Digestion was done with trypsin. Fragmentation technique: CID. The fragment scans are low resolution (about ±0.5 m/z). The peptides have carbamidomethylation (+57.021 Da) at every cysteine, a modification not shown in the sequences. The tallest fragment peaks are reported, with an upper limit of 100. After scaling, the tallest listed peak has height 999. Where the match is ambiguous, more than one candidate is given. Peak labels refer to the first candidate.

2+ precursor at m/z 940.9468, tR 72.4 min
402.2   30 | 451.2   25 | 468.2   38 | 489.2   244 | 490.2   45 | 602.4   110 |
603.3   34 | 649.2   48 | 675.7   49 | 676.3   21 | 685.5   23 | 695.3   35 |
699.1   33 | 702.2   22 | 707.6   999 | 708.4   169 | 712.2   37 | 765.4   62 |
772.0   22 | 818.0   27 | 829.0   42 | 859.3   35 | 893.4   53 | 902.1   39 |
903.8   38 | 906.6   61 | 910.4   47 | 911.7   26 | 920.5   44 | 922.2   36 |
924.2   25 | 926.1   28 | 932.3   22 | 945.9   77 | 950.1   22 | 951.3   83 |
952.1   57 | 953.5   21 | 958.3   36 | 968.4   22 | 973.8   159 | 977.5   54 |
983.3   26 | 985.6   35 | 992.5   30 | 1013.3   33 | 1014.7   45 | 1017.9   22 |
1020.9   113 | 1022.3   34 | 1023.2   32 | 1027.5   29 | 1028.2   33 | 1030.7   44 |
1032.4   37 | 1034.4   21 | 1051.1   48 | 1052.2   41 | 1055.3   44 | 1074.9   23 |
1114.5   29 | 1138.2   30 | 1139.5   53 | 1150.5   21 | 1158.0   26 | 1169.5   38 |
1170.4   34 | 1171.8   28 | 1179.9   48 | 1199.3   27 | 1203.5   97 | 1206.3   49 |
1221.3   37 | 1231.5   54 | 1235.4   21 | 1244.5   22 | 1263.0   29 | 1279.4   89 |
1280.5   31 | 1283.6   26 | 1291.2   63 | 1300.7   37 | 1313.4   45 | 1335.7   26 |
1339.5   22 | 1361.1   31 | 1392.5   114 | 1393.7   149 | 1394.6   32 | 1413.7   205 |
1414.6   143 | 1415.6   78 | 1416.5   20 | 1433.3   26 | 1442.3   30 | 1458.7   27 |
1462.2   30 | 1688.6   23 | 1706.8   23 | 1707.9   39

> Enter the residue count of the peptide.
The peptide has 15 residues.

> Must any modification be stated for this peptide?
Yes: cyclisation to pyroglutamate on the N-terminus and oxidation on M6.

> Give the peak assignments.
y3 +NLR at 402.2, y4 +S at 489.2, y5 +I at 602.4, y6 +Y at 765.4, y7 +Q at 893.4, y9 +FE at 1169.5, y11 +PM[Oxidation] at 1413.7, y11++ at 707.6, b4 at 468.2, b6 +PM[Oxidation] at 712.2, b7 +F at 859.3, b10 +EQY at 1279.4, b11 +I at 1392.5, b14 +SNL at 1706.8, b4-NH3 at 451.2, b6-NH3 at 695.3, y4 13C at 490.2, y5 13C at 603.3, y9 13C at 1170.4, b10 13C at 1280.5, y11 13C at 1414.6

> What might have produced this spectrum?
[Gln->pyro-Glu]-QNLEPM[Oxidation]FEQYISNLR - 0.98

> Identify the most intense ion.
The peak at m/z 707.6 is the ion y11++, which here means the last 11 residues (PMFEQYISNLR), charge 2+.

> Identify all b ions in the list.
b4, b6, b7, b10, b11 and b14.